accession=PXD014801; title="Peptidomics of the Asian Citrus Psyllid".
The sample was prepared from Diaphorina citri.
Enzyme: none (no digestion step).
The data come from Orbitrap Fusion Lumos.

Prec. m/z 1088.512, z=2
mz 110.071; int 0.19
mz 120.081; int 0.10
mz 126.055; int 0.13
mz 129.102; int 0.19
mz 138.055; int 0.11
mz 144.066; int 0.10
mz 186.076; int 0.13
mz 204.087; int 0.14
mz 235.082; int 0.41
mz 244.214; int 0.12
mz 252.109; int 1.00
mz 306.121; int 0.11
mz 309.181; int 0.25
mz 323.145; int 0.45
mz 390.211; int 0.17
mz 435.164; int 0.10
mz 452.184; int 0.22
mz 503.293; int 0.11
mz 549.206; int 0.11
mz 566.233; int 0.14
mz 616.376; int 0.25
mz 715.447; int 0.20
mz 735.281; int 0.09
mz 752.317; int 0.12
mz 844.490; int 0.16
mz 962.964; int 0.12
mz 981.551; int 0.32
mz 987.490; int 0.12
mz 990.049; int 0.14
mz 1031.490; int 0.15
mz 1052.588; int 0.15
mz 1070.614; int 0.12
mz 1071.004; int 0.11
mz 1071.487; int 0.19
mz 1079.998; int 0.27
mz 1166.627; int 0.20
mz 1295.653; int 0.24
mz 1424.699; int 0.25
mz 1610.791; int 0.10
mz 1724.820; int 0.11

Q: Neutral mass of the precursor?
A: 2175.009 Da, calculated as (m/z − 1.00728) × 2.

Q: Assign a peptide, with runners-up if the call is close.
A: NHAENWEENAHEVLIRNT (very strong, 99%)

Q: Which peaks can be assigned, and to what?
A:
ion	m/z
Imm-H	110.071
b2-17	235.082
b2	252.109
b3-17	306.121
b3	323.145
y3	390.211
b4-17	435.164
b4	452.184
y4	503.293
b5-17	549.206
b5	566.233
y5	616.376
y6	715.447
b6-17	735.281
b6	752.317
y7	844.490
y16^2	962.964
y8	981.551
y17^2	1031.490
y9	1052.588
precursor-17^2	1079.998
y10	1166.627
y11	1295.653
y12	1424.699
y13	1610.791
y14	1724.820